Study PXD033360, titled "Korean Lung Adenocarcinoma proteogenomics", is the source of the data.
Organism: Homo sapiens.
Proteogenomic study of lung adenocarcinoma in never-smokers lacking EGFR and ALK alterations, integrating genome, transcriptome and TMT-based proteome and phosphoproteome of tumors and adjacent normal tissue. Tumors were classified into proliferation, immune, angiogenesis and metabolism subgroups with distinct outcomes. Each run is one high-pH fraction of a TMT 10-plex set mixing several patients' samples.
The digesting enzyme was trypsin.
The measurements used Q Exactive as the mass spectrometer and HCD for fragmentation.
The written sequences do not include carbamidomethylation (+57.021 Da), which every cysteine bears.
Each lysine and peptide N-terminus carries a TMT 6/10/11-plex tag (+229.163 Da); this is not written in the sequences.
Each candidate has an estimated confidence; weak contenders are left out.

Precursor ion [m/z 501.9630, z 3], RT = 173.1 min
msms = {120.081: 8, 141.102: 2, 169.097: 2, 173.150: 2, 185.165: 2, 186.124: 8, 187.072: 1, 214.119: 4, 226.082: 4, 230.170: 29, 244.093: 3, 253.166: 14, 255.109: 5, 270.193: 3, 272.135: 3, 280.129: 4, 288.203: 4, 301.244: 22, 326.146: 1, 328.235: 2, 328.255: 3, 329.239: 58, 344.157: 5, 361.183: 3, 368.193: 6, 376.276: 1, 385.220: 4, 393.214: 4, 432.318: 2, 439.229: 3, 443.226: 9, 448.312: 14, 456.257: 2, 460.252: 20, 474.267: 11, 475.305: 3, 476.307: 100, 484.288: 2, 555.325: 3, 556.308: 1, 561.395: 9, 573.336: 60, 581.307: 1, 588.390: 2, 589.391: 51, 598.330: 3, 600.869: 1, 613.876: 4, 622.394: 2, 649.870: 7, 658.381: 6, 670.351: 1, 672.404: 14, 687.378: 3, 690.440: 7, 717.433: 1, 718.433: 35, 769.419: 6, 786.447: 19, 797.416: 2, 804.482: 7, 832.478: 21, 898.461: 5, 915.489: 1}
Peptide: VFLENVIRDAV (prob. 99%)
Mods: only the fixed ones
Chemical formula: C66[13C]4H115N16[15N]O19
Error: +0.8 ppm
Bond coverage: 9 of 10
Species: Homo sapiens
Observed mass: 1502.867 Da
Peptide ends: one end was not made by the enzyme
Order taken from the database: A10-V11
Peaks accounted for: {"460.252": "y4", "573.336": "y5", "672.404": "y6", "786.447": "y7", "915.489": "y8", "329.239": "b1", "476.307": "b2", "589.391": "b3", "718.433": "b4", "832.478": "b5", "600.869": "b8²⁺", "658.381": "b9²⁺", "443.226": "y4-NH3", "555.325": "y5-H2O", "556.308": "y5-NH3", "769.419": "y7-NH3", "898.461": "y8-NH3", "649.870": "b9-NH3²⁺", "301.244": "a1", "448.312": "a2", "561.395": "a3", "690.440": "a4", "804.482": "a5", "186.124": "internal-NV-CO", "187.072": "internal-DA", "214.119": "internal-NV", "226.082": "internal-EN-H2O", "244.093": "internal-EN", "270.193": "internal-IR", "272.135": "internal-RD", "385.220": "internal-IRD", "456.257": "internal-IRDA", "484.288": "internal-VIRD", "120.081": "immonium F", "230.170": "tag ion"}